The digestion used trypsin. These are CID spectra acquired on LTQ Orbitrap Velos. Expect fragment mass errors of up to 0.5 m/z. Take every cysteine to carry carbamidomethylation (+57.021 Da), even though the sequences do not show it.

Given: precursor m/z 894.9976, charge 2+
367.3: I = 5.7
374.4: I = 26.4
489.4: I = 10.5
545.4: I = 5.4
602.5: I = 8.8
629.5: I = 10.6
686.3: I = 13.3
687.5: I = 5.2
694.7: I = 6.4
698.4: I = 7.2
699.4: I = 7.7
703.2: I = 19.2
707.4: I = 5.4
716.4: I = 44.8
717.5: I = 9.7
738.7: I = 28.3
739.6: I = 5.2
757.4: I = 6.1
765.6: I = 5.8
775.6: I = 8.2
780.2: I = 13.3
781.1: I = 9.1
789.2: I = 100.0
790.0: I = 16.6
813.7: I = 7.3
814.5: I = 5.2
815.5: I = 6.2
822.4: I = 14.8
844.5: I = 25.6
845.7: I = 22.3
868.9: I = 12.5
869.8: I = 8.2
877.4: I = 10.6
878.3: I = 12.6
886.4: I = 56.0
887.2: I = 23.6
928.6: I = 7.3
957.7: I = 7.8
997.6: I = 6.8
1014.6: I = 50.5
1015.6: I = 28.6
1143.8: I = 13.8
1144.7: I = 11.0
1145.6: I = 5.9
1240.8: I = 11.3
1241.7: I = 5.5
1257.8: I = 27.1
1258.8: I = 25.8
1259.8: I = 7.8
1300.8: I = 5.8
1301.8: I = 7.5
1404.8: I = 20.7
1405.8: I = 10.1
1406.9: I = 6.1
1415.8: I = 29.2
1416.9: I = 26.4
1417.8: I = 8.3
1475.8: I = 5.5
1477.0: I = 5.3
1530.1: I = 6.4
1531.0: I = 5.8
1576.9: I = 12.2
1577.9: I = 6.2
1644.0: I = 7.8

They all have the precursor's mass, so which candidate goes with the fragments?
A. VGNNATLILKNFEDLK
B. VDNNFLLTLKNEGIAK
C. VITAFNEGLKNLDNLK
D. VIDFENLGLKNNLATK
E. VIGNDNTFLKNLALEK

Final answer: C, VITAFNEGLKNLDNLK.

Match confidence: near certain
Peak assignments: 367.3 (b(4)-H2O) | 374.4 (y(3)) | 489.4 (y(4)) | 602.5 (y(5)) | 629.5 (b(6)-NH3 or y(11)^2+) | 698.4 (y(6)-H2O) | 703.2 (y(12)^2+) | 716.4 (y(6)) | 717.5 (y(6) 13C) | 738.7 (y(13)^2+) | 757.4 (b(7)-H2O) | 765.6 (b(14)^2+) | 775.6 (b(7)) | 780.2 (y(14)-H2O^2+) | 789.2 (y(14)^2+) | 815.5 (b(8)-NH3) | 844.5 (y(7)) | 886.4 (prec-H2O^2+) | 928.6 (b(9)-NH3) | 957.7 (y(8)) | 997.6 (y(9)-NH3) | 1014.6 (y(9)) | 1015.6 (y(9) 13C) | 1143.8 (y(10)) | 1144.7 (y(10) 13C) | 1240.8 (y(11)-NH3) | 1241.7 (y(11)-NH3 13C) | 1257.8 (y(11)) | 1258.8 (y(11) 13C) | 1300.8 (b(12)) | 1404.8 (y(12)) | 1405.8 (y(12) 13C) | 1415.8 (b(13)) | 1416.9 (b(13) 13C) | 1475.8 (y(13)) | 1477.0 (y(13) 13C) | 1530.1 (b(14)) | 1531.0 (b(14) 13C) | 1576.9 (y(14)) | 1577.9 (y(14) 13C)